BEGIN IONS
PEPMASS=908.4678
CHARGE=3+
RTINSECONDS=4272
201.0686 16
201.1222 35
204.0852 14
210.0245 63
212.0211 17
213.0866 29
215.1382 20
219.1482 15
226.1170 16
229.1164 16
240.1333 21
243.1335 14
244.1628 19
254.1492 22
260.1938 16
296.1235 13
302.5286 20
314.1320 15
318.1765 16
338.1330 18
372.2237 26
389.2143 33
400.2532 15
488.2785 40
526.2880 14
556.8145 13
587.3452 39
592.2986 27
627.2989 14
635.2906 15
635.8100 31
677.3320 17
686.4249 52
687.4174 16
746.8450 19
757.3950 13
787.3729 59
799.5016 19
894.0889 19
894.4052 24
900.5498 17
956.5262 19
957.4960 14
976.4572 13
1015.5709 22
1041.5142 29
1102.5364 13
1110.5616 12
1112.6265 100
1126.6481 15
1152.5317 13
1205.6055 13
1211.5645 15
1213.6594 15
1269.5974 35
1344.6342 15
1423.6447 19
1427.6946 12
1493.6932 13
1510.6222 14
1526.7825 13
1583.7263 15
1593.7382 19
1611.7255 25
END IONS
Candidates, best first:
#1 (pyro)-QEPPKIHLDC(nem)PGSTPDTIVVVAGNK (0.90)
Chemical formula: C120H191N31O39S
Mass error: +6.6 ppm
Explained intensity: 51%
Cleavages seen: 14 of 24
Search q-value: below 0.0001
Protein match: Myosin-binding protein C, cardiac-type (Mybpc3, P56741)
Protein positions: 642-666
Species: Rattus norvegicus
Fragment annotation:
201.1222 int LD-CO
213.0866 a2
215.1382 int TI
229.1164 int LD
296.1235 int TPD-H2O
314.1320 int TPD
318.1765 y3
338.1330 b3
389.2143 y4
400.2532 y8^2
488.2785 y5
526.2880 int PDTIV
556.8145 y11^2
587.3452 y6
635.2906 b10^2
686.4249 y7
746.8450 b13-H2O^2
799.5016 y8
900.5498 y9
1015.5709 y10
1041.5142 b9
1112.6265 y11
1213.6594 y12
1269.5974 b10
1423.6447 b12
1493.6932 b13-NH3
1593.7382 b14-H2O
1611.7255 b14

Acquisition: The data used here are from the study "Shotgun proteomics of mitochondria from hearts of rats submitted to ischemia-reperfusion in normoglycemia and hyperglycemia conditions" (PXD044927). The analysed material came from Rattus norvegicus. Sample conditions: material: cardiac mitochondria; treatment: ex vivo ischemia-reperfusion; medium: hyperglycemic Krebs-Henseleit buffer. The digesting enzyme was trypsin. Spectra were acquired on Q Exactive HF.